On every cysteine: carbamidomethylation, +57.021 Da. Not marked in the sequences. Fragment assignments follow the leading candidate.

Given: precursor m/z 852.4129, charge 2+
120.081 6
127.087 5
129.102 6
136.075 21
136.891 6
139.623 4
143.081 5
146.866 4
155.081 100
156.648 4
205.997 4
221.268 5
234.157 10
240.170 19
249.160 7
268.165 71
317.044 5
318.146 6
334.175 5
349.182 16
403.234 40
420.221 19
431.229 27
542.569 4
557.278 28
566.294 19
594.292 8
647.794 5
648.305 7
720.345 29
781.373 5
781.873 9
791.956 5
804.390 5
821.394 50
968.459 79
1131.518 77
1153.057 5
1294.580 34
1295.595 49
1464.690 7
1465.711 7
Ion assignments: 349.182: y3, 420.221: y4, 557.278: y5, 720.345: y6, 821.394: y7, 968.459: y8, 1131.518: y9, 1294.580: y10, 647.794: y10(2+), 1464.690: y12, 781.373: y13(2+), 143.081: b1, 127.087: int. PG-CO, 155.081: int. PG, 268.165: int. PGL, 334.175: int. GLY, 431.229: int. PGLY, 594.292: int. PGLYY, 120.081: F immonium, 136.075: Y immonium, 781.873: y13(2+) M+1, 1295.595: y10 M+1
Best match: [+43.0058]-VPGLYYFTYHASSR (prob. 0.99)
Molecular formula: C80H110N20O22
Calculated mass: 1702.8104 Da
Error: +0.5 ppm
Matched intensity: 79%
Neutral mass: 1702.811 Da
Order not fixed by the main ion series: G3-L4, S12-R14

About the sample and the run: The sample was taken from Homo sapiens. Conditions of this sample: material: lung tissue; clinical group: adjacent non-tumor lung; method: label-free LC-MS/MS, Q Exactive, basic reversed-phase fractionation; fraction: bRPLC fraction 08. Protein cleavage by trypsin. The data were collected using HCD fragmentation.